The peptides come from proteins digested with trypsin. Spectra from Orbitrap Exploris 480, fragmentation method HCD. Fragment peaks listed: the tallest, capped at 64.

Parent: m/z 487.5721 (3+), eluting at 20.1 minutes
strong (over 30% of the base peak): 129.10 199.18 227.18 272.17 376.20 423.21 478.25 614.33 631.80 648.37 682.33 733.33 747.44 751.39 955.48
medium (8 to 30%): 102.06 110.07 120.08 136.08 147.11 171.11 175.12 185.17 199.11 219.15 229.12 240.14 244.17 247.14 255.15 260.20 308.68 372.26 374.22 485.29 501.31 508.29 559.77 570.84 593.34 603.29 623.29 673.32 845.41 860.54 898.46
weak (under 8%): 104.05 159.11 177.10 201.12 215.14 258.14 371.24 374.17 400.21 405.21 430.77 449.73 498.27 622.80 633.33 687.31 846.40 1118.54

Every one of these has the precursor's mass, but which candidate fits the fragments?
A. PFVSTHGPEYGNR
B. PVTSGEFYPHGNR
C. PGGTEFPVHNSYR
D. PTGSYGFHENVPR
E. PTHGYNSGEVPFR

PTGSYGFHENVPR, option D. Compare the matched b and y ions: 2 for A, 2 for B, 2 for C, 16 for D and 4 for E.

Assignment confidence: 99%
Ions assigned:
immonium E 102.06
immonium H 110.07
immonium F 120.08
immonium Y 136.08
a(2) 171.11
y(1) 175.12
b(2) 199.11
y(2)-17 255.15
y(2) 272.17
y(3) 371.24
y(6)^2 376.20
y(7)^2 449.73
y(4) 485.29
y(9)^2 559.77
y(10)^2 603.29
y(5) 614.33
y(11)-18^2 622.80
y(11)-17^2 623.29
y(11)^2 631.80
y(12)-18^2 673.32
y(12)^2 682.33
y(6) 751.39
y(7) 898.46
y(8) 955.48
y(9) 1118.54